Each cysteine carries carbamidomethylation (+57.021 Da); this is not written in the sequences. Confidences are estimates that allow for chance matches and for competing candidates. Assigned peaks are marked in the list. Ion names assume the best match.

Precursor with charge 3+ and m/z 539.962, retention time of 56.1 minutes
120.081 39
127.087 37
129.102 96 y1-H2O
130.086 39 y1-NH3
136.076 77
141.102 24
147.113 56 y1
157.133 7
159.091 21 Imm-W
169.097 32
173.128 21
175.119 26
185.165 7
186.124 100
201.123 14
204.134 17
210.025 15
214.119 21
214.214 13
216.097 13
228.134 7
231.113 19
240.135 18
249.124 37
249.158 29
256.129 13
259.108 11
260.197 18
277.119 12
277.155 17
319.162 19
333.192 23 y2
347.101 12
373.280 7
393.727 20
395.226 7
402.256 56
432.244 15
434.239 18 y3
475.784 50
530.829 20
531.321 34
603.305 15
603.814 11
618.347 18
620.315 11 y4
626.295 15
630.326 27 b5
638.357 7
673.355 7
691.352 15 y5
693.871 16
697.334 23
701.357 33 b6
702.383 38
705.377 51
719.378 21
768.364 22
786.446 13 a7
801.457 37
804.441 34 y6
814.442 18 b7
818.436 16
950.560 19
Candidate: KRTEDAIIAWTWK
Confidence: 99%
Formula: C75H116N20O20; Intensity explained: 25%; Backbone bonds with an ion: 8 of 12; From protein: Uncharacterized protein (DPMN_035213, A0A9D4M745); Position in protein: 17-29; Taxon: Dreissena polymorpha; Observed mass: 1616.864 Da
Further peaks fit a co-eluting peptide: EFVSSVLDGK [z=2] - y2 204.134, b2 277.119, y3 319.162, y4 432.244, y6 618.347, y7 705.377

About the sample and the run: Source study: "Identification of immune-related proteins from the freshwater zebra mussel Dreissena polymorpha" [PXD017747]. Source organism: Dreissena polymorpha. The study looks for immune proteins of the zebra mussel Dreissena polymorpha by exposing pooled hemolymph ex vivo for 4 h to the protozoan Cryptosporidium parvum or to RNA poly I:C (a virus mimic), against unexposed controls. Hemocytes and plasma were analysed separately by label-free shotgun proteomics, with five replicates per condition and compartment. Digestion was done with trypsin. The instrument in this experiment was Q Exactive HF.